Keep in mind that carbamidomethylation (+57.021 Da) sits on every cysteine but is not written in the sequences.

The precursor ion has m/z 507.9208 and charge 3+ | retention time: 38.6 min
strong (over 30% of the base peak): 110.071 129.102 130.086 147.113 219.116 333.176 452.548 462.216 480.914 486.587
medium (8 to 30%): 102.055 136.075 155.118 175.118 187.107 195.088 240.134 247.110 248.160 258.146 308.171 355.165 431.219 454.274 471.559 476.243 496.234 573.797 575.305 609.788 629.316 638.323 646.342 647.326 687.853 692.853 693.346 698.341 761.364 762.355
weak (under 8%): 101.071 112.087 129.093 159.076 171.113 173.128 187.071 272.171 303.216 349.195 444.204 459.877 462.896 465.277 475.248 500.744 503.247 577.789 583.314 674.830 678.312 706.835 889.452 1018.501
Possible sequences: {"M[Oxidation]VEKEKDALEGEK": "99%"}
Mods: oxidation on M1; Formula: C63H108N16O25S; Calculated monoisotopic mass: 1520.7392 Da; Matched intensity: 50%; Backbone bonds with an ion: 11 of 12; From protein: Structural maintenance of chromosomes protein 4 (SMC4, Q9NTJ3); Protein positions: 290-302; Measured neutral mass: 1520.741 Da; Order not shown by the fragments: G11-E12
Ions assigned:
mz,ion
486.587,precursor-CH4SO+++
129.102,y1-H2O
147.113,y1
219.116,a2
130.086,y1-NH3
462.216,y4
333.176,y3
646.342,y6
629.316,y6-NH3
761.364,y7
575.305,y5
102.055,immonium E
638.323,y11++
687.853,y12++
573.797,y10++
247.110,b2
258.146,y2-H2O
444.204,y4-H2O
500.744,y9-H2O++
889.452,y8
1018.501,y9

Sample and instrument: Sample species: Homo sapiens. Recorded for this sample: strain: primary erythroid progenitor (CFU-E) cells; material: whole cell lysate; clinical group: healthy donor; treatment: unstimulated, growth factor deprived; method: label-free LC-MS/MS, Q Exactive. Enzyme used for proteolysis: trypsin. Fragmentation used: HCD.